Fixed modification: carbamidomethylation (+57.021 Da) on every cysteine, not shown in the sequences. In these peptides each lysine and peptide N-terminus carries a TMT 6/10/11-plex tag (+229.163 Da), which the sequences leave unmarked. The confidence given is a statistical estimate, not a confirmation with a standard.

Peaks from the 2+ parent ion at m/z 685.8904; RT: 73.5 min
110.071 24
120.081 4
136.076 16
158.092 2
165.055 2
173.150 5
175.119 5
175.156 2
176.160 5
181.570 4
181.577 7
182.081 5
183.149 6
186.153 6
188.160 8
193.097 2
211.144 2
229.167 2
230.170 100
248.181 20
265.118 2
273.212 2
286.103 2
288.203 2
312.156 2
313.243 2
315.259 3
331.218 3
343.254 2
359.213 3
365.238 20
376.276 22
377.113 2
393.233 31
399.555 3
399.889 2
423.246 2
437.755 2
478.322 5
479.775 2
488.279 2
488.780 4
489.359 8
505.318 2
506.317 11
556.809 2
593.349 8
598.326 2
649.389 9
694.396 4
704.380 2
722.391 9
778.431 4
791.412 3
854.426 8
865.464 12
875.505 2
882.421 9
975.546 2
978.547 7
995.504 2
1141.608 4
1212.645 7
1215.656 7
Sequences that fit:
#1 YISECLK (0.99)
PTMs: only the fixed ones
Elemental formula: C56[13C]8H105N11[15N]2O17S
Theoretical neutral mass: 1369.7681 Da
Precursor error: -1.4 ppm
Intensity explained: 61%
Bonds covered: 6 of 6
Source protein: Actin-related protein 2/3 complex subunit 3 (Arpc3, Q9JM76)
Location: 74-80
Observed mass: 1369.766 Da
Assigned peaks:
m/z 136.08: imm Y
m/z 230.17: whole tag
m/z 365.24: a1
m/z 376.28: y1
m/z 377.11: internal SEC
m/z 393.23: b1
m/z 478.32: a2
m/z 489.36: y2
m/z 506.32: b2
m/z 593.35: b3
m/z 649.39: y3
m/z 694.40: a4
m/z 704.38: b4-H2O
m/z 722.39: b4
m/z 778.43: y4
m/z 854.43: a5
m/z 865.46: y5
m/z 882.42: b5
m/z 978.55: y6
m/z 995.50: b6

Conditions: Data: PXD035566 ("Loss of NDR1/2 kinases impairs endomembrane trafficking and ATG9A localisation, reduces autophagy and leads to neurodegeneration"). Organism: Mus musculus. Conditions of this sample: strain: C57BL/6J background; material: hippocampus; time: postnatal day 20; extract: total proteome (phospho-enrichment flow-through), high-pH reversed-phase fraction; tmt mix: 5 control and 5 Ndr1/2 double knockout hippocampi; fraction: high-pH fraction 4. Digest: trypsin. Precursors were fragmented using HCD; instrument: Orbitrap Eclipse.